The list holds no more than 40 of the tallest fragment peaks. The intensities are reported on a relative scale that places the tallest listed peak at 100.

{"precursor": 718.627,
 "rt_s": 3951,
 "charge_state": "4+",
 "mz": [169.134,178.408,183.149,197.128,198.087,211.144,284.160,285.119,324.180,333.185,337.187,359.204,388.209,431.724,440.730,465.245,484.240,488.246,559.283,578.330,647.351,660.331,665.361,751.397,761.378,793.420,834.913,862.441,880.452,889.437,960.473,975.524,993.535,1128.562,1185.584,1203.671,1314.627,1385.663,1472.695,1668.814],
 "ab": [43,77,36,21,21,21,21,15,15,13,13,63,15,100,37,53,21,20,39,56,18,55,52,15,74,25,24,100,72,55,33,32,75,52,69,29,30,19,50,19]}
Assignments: 359.20: y3 +PSR | 488.25: y4 +E | 559.28: y5 +A | 660.33: y6 +T | 761.38: y7 +T | 889.44: y8 +Q | 960.47: y9 +A | 1128.56: y11 +PA | 1185.58: y12 +G | 1314.63: y13 +E | 1385.66: y14 +A | 1472.70: y15 +S | 1668.81: y17 +PV | 834.91: y17 2+ | 465.25: b1 +(tmtpro)-C(cam) | 578.33: b2 +L | 665.36: b3 +S | 793.42: b4 +Q | 880.45: b5 +S | 993.54: b6 +L | 1203.67: b8 +PL | 647.35: b3-H2O | 862.44: b5-H2O | 975.52: b6-H2O | 169.13: int(PV-CO) | 183.15: int(LP-CO) | 197.13: int(PV) | 211.14: int(LP) | 284.16: int(PVS) | 484.24: int(PVSAE)
Possible identities:
#1 (tmtpro)-C(cam)LSQSLPLPVSAEGPAAQTTAEPSR: 0.99
Modifications: a TMTpro tag on the N-terminus and carbamidomethylation on C1
Chemical formula: C116[13C]7H204N32[15N]2O42S
Calculated monoisotopic mass: 2870.4769 Da
Matched intensity: 80%
Cleavages seen: 19 of 24
Protein: PAS domain-containing serine/threonine-protein kinase (PASK, Q96RG2)
Neutral mass: 2870.479 Da
Order not fixed by the main ion series: P7-L8, P9-V10, P15-A16, P23-R25

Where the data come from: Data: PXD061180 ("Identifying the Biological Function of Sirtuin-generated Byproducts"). Organism: Homo sapiens. Sample details: strain: HCT116; material: cell lysate; extract: soluble fraction after 48-58 °C heat gradient; multiplexed treatments: water control, O-acetyl-ADP-ribose, ADP-ribose, nicotinamide, NAD, AMP (1 mM each). Proteolytic enzyme: trypsin. Instrument: Orbitrap Fusion Lumos; fragmentation: HCD.